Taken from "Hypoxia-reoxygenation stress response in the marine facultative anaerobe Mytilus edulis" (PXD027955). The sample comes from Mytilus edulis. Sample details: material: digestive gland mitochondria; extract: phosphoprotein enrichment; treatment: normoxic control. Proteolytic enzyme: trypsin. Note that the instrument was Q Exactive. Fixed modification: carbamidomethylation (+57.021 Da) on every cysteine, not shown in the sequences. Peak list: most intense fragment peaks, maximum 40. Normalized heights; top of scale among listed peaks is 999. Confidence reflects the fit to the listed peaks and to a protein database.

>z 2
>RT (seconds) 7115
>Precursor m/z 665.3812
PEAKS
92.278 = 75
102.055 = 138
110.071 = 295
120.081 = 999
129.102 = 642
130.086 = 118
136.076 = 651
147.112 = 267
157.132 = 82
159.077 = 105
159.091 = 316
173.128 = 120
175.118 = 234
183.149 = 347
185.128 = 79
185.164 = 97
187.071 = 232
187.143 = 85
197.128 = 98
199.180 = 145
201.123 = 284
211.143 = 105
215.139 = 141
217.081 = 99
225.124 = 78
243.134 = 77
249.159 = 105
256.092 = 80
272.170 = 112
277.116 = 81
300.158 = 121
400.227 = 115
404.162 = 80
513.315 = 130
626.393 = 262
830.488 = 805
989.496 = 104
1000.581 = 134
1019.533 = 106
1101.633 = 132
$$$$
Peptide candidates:
* IDTGLGFLIQPR, probability 0.99
Modified residues: none | Molecular formula: C61H100N16O17 | Calculated monoisotopic mass: 1328.7452 Da | Error: +2.0 ppm | Share of listed intensity explained: 39% | Protein match: Nitric oxide synthase 1 (MEDL_64768, A0A8S3VI22) | Order not shown by the fragments: I1-D2, G4-L5, G6-F7
Peak identities: y1 +R 175.12; y2 +P 272.17; y3 +Q 400.23; y4 +I 513.32; y5 +L 626.39; y7 +GF 830.49; y9 +GL 1000.58; y10 +T 1101.63; a2 201.12; immonium F 120.08